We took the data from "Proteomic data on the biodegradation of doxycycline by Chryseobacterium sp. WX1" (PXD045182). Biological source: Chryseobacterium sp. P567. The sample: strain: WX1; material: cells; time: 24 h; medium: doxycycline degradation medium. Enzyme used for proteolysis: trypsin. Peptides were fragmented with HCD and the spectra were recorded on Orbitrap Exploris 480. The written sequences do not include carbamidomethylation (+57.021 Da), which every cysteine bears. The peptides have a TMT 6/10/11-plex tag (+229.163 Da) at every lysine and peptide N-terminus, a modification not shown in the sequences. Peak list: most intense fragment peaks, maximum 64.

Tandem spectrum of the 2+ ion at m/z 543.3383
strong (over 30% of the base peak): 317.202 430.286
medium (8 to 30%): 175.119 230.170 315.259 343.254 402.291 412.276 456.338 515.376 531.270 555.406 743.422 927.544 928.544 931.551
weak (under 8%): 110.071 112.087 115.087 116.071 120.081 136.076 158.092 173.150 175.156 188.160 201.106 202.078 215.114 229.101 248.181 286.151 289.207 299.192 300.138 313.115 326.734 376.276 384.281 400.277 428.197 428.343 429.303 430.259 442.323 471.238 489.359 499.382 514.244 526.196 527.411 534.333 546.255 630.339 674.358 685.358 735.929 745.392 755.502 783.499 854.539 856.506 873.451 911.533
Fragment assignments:
Imm-R-NH3	112.087
y1-NH3	158.092
y1	175.119
y2-NH3	215.114
whole tag	230.170
y3-NH3	286.151
PMA internal	300.138
a1	315.259
b1	343.254
a2	428.343
b2	456.338
y5-NH3	514.244
a3	527.411
y5	531.270
precursor-H2O(2+)	534.333
b3	555.406
y6	630.339
y7	743.422
a5	755.502
b5	783.499
b6	854.539
Suggested sequence: IIVPMAGR (0.99)
Modified residues: only the fixed ones; Chemical formula: C46[13C]4H89N12[15N]O11S; Matched intensity: 35%; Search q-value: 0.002; Observed mass: 1084.662 Da; Order taken from the database: P4-M5